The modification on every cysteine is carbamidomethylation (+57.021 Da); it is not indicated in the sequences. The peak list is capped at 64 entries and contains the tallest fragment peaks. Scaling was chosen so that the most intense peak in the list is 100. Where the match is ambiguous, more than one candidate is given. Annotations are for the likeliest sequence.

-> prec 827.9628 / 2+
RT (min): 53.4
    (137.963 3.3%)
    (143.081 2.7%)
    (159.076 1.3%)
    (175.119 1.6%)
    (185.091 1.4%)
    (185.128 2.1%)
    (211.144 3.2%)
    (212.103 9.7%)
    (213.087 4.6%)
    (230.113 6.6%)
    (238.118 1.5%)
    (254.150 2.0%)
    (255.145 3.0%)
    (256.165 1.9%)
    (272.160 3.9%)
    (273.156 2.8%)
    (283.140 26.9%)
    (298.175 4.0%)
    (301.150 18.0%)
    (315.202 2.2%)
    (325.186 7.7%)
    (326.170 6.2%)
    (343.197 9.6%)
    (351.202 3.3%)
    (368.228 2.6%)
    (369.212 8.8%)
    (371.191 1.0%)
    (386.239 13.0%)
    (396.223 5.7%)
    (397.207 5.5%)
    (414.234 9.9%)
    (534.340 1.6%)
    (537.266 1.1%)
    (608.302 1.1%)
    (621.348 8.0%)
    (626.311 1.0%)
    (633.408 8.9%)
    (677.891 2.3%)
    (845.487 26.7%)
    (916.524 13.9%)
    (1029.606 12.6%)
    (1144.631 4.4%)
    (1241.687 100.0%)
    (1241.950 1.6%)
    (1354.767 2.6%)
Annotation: y1 +R (175.119); y4 +FVL (534.340); y5 +V (633.408); y7 +PD (845.487); y8 +A (916.524); y9 +L (1029.606); y10 +D (1144.631); y11 +P (1241.687); y11++ (621.348); y12 +L (1354.767); y12++ (677.891); b2 +AA (143.081); b3 +S (230.113); b4 +A (301.150); b5 +L (414.234); b7 +PD (626.311); b3-H2O (212.103); b4-H2O (283.140); b5-H2O (396.223); b7-H2O (608.302); a4 (273.156); a5 (386.239); internal-AS (159.076); internal-PD-CO (185.091); internal-AL (185.128); internal-LP (211.144); internal-PD (213.087); internal-SAL-H2O (254.150); internal-SAL (272.160); internal-LPD (326.170); internal-ASAL (343.197); internal-SALP (369.212); internal-ALPD (397.207)
Best candidate: AASALPDLAPDVFVLR (99%)
Calculated mass: 1653.9090 Da | Explained intensity: 91% | Bonds covered: 11 of 15 | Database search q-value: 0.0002 | Order not shown by the fragments: P10-D11, F13-L15

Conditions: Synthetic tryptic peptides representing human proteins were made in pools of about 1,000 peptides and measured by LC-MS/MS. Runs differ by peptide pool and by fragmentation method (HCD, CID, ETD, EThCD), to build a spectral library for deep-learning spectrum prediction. The sample: run type: standard; material: synthetic tryptic peptide pool. Instrument: Orbitrap Fusion ETD; fragmentation: HCD. The sample consists of synthetic peptides.